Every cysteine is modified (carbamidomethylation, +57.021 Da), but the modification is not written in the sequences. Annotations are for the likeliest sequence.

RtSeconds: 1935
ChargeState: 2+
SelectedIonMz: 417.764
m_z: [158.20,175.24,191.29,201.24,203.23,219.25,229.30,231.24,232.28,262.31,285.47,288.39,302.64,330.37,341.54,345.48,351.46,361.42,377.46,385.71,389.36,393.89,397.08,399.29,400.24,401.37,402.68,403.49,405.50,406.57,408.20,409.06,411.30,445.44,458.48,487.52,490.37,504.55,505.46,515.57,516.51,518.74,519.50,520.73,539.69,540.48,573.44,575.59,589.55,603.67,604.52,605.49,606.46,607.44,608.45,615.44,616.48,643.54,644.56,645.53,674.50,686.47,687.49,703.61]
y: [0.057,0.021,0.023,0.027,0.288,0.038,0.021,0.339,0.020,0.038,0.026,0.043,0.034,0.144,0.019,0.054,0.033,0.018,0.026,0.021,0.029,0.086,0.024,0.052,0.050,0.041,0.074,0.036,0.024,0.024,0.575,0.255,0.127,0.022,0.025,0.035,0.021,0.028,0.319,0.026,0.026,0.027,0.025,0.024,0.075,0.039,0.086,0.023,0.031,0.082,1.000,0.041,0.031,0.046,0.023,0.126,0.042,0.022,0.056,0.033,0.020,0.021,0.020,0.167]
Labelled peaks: 505.46 y5; 604.52 y6 +V; 703.61 y7 +V; 231.24 b2 +MV; 330.37 b3 +V; 203.23 a2; 605.49 y6 isotope
Putative IDs:
#1 MVVPAALK[Label:13C(6)] (confidence 90%)
Elemental formula: C32[13C]6H69N9O9S
Monoisotopic mass: 833.5140 Da
Matched intensity: 44%
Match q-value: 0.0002
Observed mass: 833.513 Da

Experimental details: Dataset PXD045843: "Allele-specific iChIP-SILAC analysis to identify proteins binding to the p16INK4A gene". Organism(s): Homo sapiens. Cleavage enzyme: trypsin. Peptides were fragmented with CID and the spectra were recorded on LTQ Orbitrap Velos. Expect fragment mass errors of up to 0.5 m/z.